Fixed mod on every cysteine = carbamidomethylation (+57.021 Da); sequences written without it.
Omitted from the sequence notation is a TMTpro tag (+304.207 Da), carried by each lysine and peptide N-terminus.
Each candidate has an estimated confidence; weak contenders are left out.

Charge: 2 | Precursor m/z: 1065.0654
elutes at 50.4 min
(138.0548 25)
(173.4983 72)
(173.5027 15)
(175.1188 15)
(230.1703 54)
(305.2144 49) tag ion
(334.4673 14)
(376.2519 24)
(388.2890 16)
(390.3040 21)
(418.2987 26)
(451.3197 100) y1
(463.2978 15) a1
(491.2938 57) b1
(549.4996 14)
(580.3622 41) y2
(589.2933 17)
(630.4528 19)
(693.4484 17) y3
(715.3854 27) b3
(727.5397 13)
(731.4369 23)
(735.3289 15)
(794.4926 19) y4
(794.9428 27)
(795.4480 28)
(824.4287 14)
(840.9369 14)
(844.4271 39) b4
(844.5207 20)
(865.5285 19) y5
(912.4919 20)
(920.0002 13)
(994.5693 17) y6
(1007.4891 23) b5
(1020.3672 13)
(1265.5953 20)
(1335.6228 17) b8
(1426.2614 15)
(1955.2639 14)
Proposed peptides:
  WSHEYQEATIEK - 0.99
PTMs: only the fixed ones | Formula: C84[13C]14H147N19[15N]4O29 | Matched intensity: 43% | Bond coverage: 10 of 11 | Protein match: NAD(+) hydrolase SARM1 (Sarm1, D3ZUM2) | Protein positions: 683-694 | Species: Rattus norvegicus | Measured neutral mass: 2128.116 Da | Stretches of unproven order: S2-H3

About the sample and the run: The biological material was derived from Rattus norvegicus. Conditions of this sample: material: whole brain. Cleaved with trypsin. Instrument: Orbitrap Fusion; fragmentation: HCD.